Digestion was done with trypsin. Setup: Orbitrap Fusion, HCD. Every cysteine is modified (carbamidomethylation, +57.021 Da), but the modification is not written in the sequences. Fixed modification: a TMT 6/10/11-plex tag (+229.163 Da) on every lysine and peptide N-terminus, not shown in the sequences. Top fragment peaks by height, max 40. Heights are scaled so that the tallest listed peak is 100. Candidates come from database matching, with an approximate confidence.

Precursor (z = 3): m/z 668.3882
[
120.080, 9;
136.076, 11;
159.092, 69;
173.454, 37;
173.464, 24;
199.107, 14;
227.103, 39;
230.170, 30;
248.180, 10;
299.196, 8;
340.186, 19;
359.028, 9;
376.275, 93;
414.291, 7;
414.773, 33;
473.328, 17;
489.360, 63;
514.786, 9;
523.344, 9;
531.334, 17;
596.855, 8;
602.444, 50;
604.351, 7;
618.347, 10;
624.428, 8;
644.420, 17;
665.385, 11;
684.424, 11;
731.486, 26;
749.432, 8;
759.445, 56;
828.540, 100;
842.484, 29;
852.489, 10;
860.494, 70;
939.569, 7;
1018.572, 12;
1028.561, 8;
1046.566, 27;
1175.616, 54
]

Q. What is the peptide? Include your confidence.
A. {"SLTLDTWEPELLK": 0.99}

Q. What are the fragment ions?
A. 159.09 [immonium W], 199.11 [EP-CO internal], 227.10 [EP internal], 230.17 [tag ion], 340.19 [PEL internal], 376.28 [y1], 414.77 [y5++], 489.36 [y2], 531.33 [b3], 602.44 [y3], 644.42 [b4], 731.49 [y4], 759.45 [b5], 828.54 [y5], 842.48 [b6-H2O], 860.49 [b6], 939.57 [y6-H2O], 1018.57 [a7], 1028.56 [b7-H2O], 1046.57 [b7], 1175.62 [b8]

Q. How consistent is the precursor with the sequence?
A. Computed m/z 668.3870, giving +1.8 ppm error.

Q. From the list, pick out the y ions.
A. y1, y2, y3, y4 and y5.

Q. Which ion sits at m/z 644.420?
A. The ion b4 accounts for m/z 644.420: the first 4 residues (SLTL), charge 1+.